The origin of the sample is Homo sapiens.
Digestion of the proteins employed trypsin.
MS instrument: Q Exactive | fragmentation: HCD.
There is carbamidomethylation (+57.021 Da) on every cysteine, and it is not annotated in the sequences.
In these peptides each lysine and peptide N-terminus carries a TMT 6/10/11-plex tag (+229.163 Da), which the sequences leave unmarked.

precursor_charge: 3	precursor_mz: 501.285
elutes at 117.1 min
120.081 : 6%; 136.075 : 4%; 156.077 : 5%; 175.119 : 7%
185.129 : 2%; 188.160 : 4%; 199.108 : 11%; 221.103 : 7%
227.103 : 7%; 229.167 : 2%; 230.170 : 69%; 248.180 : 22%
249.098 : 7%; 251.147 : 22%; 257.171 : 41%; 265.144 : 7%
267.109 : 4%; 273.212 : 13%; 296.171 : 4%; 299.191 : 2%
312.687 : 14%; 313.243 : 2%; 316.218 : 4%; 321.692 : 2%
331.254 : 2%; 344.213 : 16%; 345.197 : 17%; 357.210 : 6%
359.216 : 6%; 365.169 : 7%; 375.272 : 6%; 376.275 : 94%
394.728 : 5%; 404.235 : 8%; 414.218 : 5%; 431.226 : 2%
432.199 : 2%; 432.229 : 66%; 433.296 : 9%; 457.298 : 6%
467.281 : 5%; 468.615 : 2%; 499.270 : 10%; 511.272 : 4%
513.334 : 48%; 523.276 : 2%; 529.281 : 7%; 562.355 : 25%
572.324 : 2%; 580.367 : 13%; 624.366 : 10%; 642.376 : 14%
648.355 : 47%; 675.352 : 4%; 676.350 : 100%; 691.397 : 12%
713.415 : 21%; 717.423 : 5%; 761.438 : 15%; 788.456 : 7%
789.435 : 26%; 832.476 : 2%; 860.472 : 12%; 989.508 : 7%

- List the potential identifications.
  DSPFLAEHK
Posterior probability: 99%
Next best: none

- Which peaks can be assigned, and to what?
  676.350 b4, 376.275 y1, 230.170 intact tag, 432.229 b2, 513.334 y2, 648.355 a4, 257.171 y2++, 789.435 b5, 713.415 y4, 345.197 b1, 761.438 a5, 312.687 y3-H2O++, 642.376 y3, 860.472 b6, 624.366 y3-H2O, 404.235 a2, 249.098 EH-H2O internal, 989.508 b7, 529.281 b3, 120.081 immonium F, 357.210 y4++, 414.218 b2-H2O, 511.272 b3-H2O, 267.109 EH internal, 321.692 y3++, 185.129 LA internal, 832.476 a6